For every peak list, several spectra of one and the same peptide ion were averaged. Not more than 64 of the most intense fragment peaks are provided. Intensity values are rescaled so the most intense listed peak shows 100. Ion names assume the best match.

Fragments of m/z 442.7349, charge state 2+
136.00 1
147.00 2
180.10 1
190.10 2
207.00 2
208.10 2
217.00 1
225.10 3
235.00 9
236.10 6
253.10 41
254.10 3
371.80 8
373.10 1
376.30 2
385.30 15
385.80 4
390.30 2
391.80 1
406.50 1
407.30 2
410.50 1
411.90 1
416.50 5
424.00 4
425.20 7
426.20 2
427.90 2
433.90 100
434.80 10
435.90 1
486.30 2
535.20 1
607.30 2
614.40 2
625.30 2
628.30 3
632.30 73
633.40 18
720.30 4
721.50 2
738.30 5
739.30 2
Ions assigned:
  407.30 y3
  632.30 y5
  385.30 y6^2
  253.10 b2
  625.30 b5
  738.30 b6
  235.00 b2-18
  607.30 b5-18
  720.30 b6-18
  225.10 a2
  433.90 p-18^2
  633.40 y5 13C
  739.30 b6 13C
Peptide: DHPQFIK
Estimated confidence: 0.99
PTMs: none
Chemical formula: C41H61N11O11
Theoretical neutral mass: 883.4552 Da
Matched intensity: 77%
Protein: Sulfite reductase [NADPH] subunit beta (sir1, Q1K9C2)
Protein positions: 1222-1228
Protein's organism: Schizosaccharomyces pombe
Order not fixed by the main ion series: P3-Q4

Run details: Species sampled: Schizosaccharomyces pombe. Dissociation method: CID. Fragment masses are of low resolution, good to about 0.5 m/z.